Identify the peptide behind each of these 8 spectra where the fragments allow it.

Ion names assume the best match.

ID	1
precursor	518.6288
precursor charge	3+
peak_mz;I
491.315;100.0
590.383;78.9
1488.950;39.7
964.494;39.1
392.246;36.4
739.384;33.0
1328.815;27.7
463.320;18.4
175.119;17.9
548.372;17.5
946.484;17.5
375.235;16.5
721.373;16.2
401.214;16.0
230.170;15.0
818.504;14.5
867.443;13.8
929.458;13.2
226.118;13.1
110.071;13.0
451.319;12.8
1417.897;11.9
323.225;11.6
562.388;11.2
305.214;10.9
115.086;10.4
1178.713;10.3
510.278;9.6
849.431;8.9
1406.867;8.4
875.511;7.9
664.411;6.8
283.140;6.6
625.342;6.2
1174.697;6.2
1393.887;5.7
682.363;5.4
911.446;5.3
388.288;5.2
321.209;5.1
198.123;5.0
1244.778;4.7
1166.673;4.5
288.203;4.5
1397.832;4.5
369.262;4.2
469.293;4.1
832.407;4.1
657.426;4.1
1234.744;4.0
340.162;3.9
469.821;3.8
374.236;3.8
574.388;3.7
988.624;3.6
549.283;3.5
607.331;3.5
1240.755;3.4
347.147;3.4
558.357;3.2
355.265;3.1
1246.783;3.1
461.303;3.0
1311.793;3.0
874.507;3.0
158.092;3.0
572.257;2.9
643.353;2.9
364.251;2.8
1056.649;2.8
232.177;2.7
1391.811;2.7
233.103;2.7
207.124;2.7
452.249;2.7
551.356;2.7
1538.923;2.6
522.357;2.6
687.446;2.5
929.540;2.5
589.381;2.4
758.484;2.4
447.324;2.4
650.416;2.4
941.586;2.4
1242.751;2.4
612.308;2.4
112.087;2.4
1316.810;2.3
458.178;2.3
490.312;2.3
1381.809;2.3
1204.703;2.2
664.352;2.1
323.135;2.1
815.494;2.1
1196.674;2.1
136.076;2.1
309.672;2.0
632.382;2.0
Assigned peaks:
| m/z | ion |
|---|---|
| 175.119 | y1 +R |
| 288.203 | y2 +L |
| 375.235 | y3 +S |
| 625.342 | y5 +PH(+15.99) |
| 682.363 | y6 +G |
| 739.384 | y7 +G |
| 867.443 | y8 +Q |
| 964.494 | y9 +P |
| 392.246 | b1 +(+304.21)-S |
| 491.315 | b2 +V |
| 590.383 | b3 +V |
| 815.494 | b5 +PQ |
| 929.540 | b7 +GG |
| 158.092 | y1-NH3 |
| 510.278 | y4-H2O |
| 607.331 | y5-H2O |
| 664.352 | y6-H2O |
| 721.373 | y7-H2O |
| 849.431 | y8-H2O |
| 946.484 | y9-H2O |
| 364.251 | a1 |
| 463.320 | a2 |
| 562.388 | a3 |
| 198.123 | int. PQ-CO |
| 226.118 | int. PQ |
| 283.140 | int. PQG |
| 340.162 | int. PQGG |
| 110.071 | imm. H |
| 112.087 | imm. R-NH3 |
| 305.214 | whole tag |
Top candidate: (+304.21)-SVVPQGGPH(+15.99)SLR [60%] / (+304.21)-SVVPQGGP(+15.99)HSLR [15%]

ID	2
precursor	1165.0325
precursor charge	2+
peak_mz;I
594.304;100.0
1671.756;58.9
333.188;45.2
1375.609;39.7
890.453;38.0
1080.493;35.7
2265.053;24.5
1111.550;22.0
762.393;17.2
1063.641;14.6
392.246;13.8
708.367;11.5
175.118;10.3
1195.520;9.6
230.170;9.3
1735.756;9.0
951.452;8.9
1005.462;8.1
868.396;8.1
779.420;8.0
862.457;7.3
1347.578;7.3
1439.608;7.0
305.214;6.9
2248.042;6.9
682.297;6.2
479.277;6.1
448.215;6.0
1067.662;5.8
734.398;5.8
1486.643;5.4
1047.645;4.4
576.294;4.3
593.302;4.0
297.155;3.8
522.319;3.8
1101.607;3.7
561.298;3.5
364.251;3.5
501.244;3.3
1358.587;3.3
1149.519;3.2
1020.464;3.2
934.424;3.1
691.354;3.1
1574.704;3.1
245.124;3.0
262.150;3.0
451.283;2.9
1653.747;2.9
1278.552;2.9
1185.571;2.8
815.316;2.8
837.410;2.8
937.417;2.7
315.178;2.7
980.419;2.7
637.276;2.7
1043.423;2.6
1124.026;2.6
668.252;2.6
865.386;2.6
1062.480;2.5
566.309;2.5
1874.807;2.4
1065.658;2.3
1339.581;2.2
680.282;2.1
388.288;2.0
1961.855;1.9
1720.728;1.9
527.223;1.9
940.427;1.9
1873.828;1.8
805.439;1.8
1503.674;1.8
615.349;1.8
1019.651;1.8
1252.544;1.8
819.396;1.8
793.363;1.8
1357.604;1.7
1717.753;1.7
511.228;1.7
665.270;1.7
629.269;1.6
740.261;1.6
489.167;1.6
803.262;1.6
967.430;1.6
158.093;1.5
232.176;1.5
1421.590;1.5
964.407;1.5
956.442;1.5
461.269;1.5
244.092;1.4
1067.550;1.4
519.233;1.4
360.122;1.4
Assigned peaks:
| m/z | ion |
|---|---|
| 175.118 | y1 +R |
| 262.150 | y2 +S |
| 333.188 | y3 +A |
| 448.215 | y4 +D |
| 561.298 | y5 +I |
| 708.367 | y6 +F |
| 837.410 | y7 +E |
| 951.452 | y8 +N |
| 1080.493 | y9 +E |
| 1195.520 | y10 +D |
| 1439.608 | y12 +PM(+15.99) |
| 1735.756 | y15 +PAQ |
| 392.246 | b1 +(+304.21)-S |
| 479.277 | b2 +S |
| 594.304 | b3 +D |
| 691.354 | b4 +P |
| 762.393 | b5 +A |
| 890.453 | b6 +Q |
| 158.093 | y1-NH3 |
| 245.124 | y2-NH3 |
| 315.178 | y3-H2O |
| 819.396 | y7-H2O |
| 934.424 | y8-NH3 |
| 1062.480 | y9-H2O |
| 1278.552 | y11-CH4SO |
| 1375.609 | y12-CH4SO |
| 1421.590 | y12-H2O |
| 1503.674 | y13-CH4SO |
| 1574.704 | y14-CH4SO |
| 1671.756 | y15-CH4SO |
| 1717.753 | y15-H2O |
| 1873.828 | y17-CH4SO |
| 461.269 | b2-H2O |
| 576.294 | b3-H2O |
| 1185.571 | b9-CH4SO |
| 364.251 | a1 |
| 451.283 | a2 |
| 566.309 | a3 |
| 734.398 | a5 |
| 862.457 | a6 |
| 244.092 | int. EN |
| 297.155 | int. PAQ |
| 360.122 | int. PM(+15.99)D |
| 489.167 | int. PM(+15.99)DE |
| 305.214 | whole tag |
Top candidate: (+304.21)-SSDPAQPM(+15.99)DENEFIDASR [75%] / (+304.21)-SSDPAQP(+15.99)MDENEFIDASR [20%]

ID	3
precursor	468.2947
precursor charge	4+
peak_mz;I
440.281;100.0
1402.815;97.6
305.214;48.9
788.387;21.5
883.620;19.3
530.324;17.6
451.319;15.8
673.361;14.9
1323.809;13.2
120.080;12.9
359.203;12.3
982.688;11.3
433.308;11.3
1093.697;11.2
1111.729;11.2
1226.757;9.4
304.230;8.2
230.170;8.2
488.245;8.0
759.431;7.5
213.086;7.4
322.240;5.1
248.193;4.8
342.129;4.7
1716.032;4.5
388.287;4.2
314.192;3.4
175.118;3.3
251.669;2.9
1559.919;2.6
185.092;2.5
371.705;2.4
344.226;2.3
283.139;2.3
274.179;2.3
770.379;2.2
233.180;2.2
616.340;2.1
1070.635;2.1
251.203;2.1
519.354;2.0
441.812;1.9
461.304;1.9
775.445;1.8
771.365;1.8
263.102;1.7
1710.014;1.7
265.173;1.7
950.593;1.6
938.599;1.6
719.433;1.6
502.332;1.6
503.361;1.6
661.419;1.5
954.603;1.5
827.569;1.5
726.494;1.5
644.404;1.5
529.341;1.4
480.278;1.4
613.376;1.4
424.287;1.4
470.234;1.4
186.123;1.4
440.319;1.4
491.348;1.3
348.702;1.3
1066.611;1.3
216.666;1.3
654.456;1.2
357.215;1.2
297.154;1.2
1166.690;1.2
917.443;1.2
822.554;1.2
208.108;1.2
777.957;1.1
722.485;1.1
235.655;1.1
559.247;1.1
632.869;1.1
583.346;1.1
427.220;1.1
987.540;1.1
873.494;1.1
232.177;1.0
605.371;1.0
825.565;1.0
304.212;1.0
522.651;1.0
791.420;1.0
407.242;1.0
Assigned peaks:
| m/z | ion |
|---|---|
| 451.319 | y1 +K(+304.21) |
| 883.620 | y2 +K(+304.21) |
| 982.688 | y3 +V |
| 1111.729 | y4 +E |
| 1226.757 | y5 +D |
| 1323.809 | y6 +P |
| 719.433 | y7^2+ +N |
| 433.308 | b1 +(+304.21)-K |
| 274.179 | b2^2+ +N |
| 644.404 | b3 +P |
| 759.431 | b4 +D |
| 987.540 | b6 +EV |
| 605.371 | y5-NH3^2+ |
| 529.341 | b2-H2O |
| 530.324 | b2-NH3 |
| 265.173 | b2-H2O^2+ |
| 314.192 | b3-NH3^2+ |
| 371.705 | b4-NH3^2+ |
| 1402.815 | b7-NH3 |
| 519.354 | a2 |
| 342.129 | int. PDE |
| 661.419 | int. EVK(+304.21) |
| 873.494 | int. PDEVK(+304.21) |
| 305.214 | whole tag |
Top candidate: (+304.21)-KNPDEVK(+304.21)K(+304.21) [95%]
Formula: C65[13C]21H147N15[15N]6O23
Theoretical neutral mass: 1869.1505 Da
Explained intensity: 48%
Stretches of unproven order: none

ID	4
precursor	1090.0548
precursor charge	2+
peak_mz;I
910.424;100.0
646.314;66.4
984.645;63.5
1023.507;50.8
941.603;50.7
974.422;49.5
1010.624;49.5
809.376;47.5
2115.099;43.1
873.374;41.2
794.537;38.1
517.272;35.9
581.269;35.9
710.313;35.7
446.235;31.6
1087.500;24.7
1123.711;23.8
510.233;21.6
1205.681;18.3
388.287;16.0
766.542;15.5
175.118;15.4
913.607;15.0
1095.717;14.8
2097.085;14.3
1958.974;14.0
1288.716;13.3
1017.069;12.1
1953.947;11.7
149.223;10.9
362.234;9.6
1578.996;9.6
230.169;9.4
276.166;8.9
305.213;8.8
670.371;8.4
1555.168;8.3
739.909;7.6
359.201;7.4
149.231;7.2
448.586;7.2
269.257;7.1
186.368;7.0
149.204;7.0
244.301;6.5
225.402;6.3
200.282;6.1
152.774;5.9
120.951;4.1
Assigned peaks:
| m/z | ion |
|---|---|
| 175.118 | y1 +R |
| 276.166 | y2 +T |
| 510.233 | y4 +SM[+15.9949] |
| 581.269 | y5 +A |
| 710.313 | y6 +E |
| 873.374 | y7 +Y |
| 974.422 | y8 +T |
| 1087.500 | y9 +L |
| 362.234 | b1 +[+304.2071]-G |
| 794.537 | b2 +K[+304.2071] |
| 941.603 | b3 +F |
| 359.201 | y3-CH4SO |
| 446.235 | y4-CH4SO |
| 517.272 | y5-CH4SO |
| 646.314 | y6-CH4SO |
| 809.376 | y7-CH4SO |
| 910.424 | y8-CH4SO |
| 1023.507 | y9-CH4SO |
| 766.542 | a2 |
| 913.607 | a3 |
| 305.213 | whole tag |
Top candidate: [+304.2071]-GK[+304.2071]FC[+45.9877]LTYEASM[+15.9949]TR isolated at M+2 [90%]

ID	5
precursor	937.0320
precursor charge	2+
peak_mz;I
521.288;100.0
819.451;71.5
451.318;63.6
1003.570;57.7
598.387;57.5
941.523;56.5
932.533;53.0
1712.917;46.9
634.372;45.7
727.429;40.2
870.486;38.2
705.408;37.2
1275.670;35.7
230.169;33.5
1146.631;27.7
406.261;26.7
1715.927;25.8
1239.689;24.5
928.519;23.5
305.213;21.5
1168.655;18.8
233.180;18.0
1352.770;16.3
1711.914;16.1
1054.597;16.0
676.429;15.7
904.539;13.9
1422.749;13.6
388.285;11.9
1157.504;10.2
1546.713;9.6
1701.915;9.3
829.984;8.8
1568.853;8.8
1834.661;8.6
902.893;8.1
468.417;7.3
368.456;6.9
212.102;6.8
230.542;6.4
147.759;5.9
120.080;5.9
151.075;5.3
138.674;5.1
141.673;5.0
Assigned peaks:
| m/z | ion |
|---|---|
| 451.318 | y1 +K(+304.21) |
| 598.387 | y2 +F |
| 727.429 | y3 +E |
| 870.486 | y4 +E(+14.02) |
| 941.523 | y5 +A |
| 1168.655 | y7 +NL |
| 1239.689 | y8 +A |
| 1352.770 | y9 +I |
| 406.261 | b1 +(+304.21)-T |
| 521.288 | b2 +D |
| 634.372 | b3 +I |
| 705.408 | b4 +A |
| 819.451 | b5 +N |
| 932.533 | b6 +L |
| 1003.570 | b7 +A |
| 1146.631 | b8 +E(+14.02) |
| 1275.670 | b9 +E |
| 1422.749 | b10 +F |
| 904.539 | a6 |
| 928.519 | precursor-NH3^2+ |
| 120.080 | imm. F |
| 305.213 | whole tag |
Top candidate: (+304.21)-TDIANLAE(+14.02)EFK(+304.21) [90%]
Formula: C72[13C]14H139N15[15N]4O26
Theoretical neutral mass: 1872.0490 Da
Explained intensity: 74%
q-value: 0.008
Stretches of unproven order: none

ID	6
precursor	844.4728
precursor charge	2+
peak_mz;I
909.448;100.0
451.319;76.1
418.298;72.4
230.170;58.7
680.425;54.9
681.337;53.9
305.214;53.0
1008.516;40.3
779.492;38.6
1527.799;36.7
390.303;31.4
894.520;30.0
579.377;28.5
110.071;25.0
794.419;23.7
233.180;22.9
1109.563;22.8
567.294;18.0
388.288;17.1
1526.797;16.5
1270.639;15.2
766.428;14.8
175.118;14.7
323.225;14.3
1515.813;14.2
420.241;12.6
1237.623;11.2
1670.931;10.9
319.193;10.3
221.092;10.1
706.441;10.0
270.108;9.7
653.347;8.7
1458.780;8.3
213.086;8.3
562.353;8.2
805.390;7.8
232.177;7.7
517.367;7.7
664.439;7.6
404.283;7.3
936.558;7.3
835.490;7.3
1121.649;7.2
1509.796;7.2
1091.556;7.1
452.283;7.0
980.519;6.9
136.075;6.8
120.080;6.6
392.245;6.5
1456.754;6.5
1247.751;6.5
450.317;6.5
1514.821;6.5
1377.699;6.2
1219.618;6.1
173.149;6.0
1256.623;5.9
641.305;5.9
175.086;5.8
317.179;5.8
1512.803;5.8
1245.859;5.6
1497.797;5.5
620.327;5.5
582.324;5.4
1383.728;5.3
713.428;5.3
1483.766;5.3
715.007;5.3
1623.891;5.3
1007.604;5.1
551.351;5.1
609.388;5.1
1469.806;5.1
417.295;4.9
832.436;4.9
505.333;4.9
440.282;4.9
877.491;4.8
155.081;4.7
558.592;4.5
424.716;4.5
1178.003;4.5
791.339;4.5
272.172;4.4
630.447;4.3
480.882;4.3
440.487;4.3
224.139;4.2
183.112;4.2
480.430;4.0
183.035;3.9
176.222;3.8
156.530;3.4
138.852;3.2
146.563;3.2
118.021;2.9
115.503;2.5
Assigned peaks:
| m/z | ion |
|---|---|
| 451.319 | y1 +K[+304.2071] |
| 579.377 | y2 +Q |
| 680.425 | y3 +T |
| 779.492 | y4 +V |
| 894.520 | y5 +D |
| 1007.604 | y6 +I |
| 1121.649 | y7 +N |
| 1270.639 | y8 +C[+45.9877] |
| 418.298 | b1 +[+304.2071]-L |
| 567.294 | b2 +C[+45.9877] |
| 681.337 | b3 +N |
| 794.419 | b4 +I |
| 909.448 | b5 +D |
| 1008.516 | b6 +V |
| 1109.563 | b7 +T |
| 1237.623 | b8 +Q |
| 562.353 | y2-NH3 |
| 877.491 | y5-NH3 |
| 1091.556 | b7-H2O |
| 1219.618 | b8-H2O |
| 390.303 | a1 |
| 653.347 | a3 |
| 766.428 | a4 |
| 980.519 | a6 |
| 305.214 | whole tag |
Top candidate: [+304.2071]-LC[+45.9877]NIDVTQK[+304.2071] [90%]

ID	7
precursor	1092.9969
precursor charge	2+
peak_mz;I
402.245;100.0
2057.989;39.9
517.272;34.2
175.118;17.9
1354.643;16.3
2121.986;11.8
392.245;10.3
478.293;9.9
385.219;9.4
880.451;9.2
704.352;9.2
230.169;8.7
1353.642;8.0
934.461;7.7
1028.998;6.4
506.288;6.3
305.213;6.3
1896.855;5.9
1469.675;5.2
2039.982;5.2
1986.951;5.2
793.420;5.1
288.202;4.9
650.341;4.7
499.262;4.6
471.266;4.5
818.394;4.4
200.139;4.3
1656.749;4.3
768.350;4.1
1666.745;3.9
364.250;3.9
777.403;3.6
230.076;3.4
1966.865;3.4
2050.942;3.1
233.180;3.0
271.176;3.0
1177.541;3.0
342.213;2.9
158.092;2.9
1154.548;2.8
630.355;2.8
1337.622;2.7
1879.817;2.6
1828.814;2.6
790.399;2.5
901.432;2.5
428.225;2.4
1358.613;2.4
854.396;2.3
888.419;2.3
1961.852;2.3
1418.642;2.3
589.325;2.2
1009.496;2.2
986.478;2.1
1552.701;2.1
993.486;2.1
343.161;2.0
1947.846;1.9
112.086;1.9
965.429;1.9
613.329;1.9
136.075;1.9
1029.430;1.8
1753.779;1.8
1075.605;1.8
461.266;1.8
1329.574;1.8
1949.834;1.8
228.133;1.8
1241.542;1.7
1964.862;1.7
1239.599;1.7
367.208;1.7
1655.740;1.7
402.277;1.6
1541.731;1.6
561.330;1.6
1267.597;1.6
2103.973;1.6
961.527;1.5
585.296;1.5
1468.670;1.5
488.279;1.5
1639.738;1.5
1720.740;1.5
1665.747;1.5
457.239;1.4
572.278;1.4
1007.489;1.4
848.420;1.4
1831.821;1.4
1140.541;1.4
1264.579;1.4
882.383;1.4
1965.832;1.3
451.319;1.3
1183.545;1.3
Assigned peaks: no assignments
Top candidate: unassigned

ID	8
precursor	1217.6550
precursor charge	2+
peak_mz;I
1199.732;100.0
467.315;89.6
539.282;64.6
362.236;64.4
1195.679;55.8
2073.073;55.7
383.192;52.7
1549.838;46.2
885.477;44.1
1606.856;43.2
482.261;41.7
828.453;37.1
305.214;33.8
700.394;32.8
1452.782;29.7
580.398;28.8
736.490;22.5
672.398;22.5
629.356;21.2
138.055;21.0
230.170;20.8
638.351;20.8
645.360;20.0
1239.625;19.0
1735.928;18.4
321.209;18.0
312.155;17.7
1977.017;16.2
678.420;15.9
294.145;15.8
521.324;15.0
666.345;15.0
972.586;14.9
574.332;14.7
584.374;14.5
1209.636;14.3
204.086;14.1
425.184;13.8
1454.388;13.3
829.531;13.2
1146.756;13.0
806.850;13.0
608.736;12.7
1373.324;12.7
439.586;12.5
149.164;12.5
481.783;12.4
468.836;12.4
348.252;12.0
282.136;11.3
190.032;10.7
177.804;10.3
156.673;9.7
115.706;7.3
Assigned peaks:
| m/z | ion |
|---|---|
| 574.332 | y6 |
| 645.360 | y7 +A |
| 1195.679 | y13 |
| 1452.782 | y16 +P(+15.99)GS |
| 1549.838 | y17 +P |
| 1606.856 | y18 +G |
| 2073.073 | y23 |
| 362.236 | b1 +(+304.21)-G |
| 629.356 | b4 +PP(+15.99)G |
| 700.394 | b5 +A |
| 828.453 | b6 +Q |
| 885.477 | b7 +G |
| 1239.625 | b11 |
| 672.398 | a5 |
| 305.214 | whole tag |
Top candidate: (+304.21)-GPP(+15.99)GAQGPP(+15.99)GSP(+15.99)GPLGIAGLTGAR [35%]

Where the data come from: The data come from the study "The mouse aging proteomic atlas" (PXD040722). Taxon: Mus musculus. Proteolytic enzyme: trypsin. For these measurements the instrument was Orbitrap Fusion Lumos.